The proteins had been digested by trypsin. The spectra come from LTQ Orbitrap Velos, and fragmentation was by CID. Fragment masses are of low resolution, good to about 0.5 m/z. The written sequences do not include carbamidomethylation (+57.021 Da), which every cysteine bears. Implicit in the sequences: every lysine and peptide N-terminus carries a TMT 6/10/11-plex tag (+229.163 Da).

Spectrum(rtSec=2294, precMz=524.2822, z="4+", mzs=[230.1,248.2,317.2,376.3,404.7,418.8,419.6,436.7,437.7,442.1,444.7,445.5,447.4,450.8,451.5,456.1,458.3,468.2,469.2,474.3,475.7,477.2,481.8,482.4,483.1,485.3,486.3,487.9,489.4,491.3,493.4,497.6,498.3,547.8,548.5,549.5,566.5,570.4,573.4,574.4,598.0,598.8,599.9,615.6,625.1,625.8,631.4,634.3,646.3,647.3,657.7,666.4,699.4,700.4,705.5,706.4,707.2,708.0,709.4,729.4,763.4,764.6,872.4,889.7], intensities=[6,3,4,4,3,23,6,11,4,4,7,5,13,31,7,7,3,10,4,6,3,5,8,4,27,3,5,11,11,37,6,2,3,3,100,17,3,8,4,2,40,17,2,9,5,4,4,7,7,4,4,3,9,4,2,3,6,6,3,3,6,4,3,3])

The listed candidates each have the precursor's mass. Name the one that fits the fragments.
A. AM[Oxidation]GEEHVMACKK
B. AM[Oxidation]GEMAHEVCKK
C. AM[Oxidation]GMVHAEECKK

A
Matching b and y ions: 14 for A, 7 for B and 8 for C.

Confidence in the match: 99%
Identified fragments: y5 2+ (548.5) | y6 2+ (598.0) | b7-H2O 2+ (491.3) | b6 2+ (450.8) | y4 2+ (483.1) | y3 2+ (447.4) | y8 3+ (487.9) | b4 (634.3) | b5 (763.4) | y1 (376.3)